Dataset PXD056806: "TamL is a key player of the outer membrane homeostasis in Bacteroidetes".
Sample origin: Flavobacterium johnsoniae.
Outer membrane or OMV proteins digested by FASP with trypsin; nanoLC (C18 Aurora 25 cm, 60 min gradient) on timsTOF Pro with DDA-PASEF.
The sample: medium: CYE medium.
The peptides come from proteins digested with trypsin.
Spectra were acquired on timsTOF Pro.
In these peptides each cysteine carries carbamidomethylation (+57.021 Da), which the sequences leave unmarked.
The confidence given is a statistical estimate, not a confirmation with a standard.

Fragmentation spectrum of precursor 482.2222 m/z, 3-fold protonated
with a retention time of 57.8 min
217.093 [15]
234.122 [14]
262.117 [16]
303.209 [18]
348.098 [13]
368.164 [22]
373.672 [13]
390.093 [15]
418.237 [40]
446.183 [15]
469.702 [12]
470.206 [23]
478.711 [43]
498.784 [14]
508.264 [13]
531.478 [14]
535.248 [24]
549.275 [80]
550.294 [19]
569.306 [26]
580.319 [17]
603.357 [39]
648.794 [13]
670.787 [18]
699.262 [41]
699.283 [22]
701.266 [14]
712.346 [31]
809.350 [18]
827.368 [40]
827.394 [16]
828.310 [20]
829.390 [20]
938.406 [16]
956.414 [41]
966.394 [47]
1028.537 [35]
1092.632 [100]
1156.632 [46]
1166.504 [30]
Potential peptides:
1. NFNIEDYMDRK 99%
Elemental formula: C62H93N17O21S
Monoisotopic mass: 1443.6453 Da
Precursor error: -0.3 ppm
Bond coverage: 8 of 10
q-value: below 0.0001
Observed mass: 1443.645 Da
Fragment matches: {"a2": 234.122, "b2": 262.117, "y2": 303.209, "y3": 418.237, "y7-H2O++": 469.702, "y7-NH3++": 470.206, "y7++": 478.711, "y8++": 535.248, "y4": 549.275, "y5": 712.346, "y6-H2O": 809.350, "y6": 827.368, "y7-H2O": 938.406, "y7": 956.414, "y9-NH3": 1166.504}